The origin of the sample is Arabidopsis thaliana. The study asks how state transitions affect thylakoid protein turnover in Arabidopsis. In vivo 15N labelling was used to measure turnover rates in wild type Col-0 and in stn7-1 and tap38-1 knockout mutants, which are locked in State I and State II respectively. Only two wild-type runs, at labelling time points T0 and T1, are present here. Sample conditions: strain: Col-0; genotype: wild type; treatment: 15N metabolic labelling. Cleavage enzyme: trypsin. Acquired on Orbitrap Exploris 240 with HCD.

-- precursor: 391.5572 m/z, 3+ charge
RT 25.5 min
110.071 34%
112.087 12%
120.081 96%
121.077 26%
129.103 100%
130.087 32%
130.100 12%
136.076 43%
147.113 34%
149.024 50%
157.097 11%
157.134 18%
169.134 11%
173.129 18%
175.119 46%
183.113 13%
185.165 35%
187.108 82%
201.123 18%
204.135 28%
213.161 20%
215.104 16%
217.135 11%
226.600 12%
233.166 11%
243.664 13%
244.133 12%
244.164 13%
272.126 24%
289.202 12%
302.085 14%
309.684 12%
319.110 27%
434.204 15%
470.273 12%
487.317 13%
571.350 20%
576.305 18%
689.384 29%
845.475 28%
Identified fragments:
147.113,y1 +K
204.135,y2 +G
576.305,y5 +DKE
689.384,y6 +I
845.475,y8 +GV
129.103,y1-H2O
130.087,y1-NH3
187.108,y2-NH3
201.123,a2
272.126,int. DVG
Possible identities: {"IDVGVIDKEGK": 0.99}
Error: +4.2 ppm
Cleavages seen: 5 of 10
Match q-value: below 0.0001
Residues the ladder does not order: I1-V3, G4-V5, D7-E9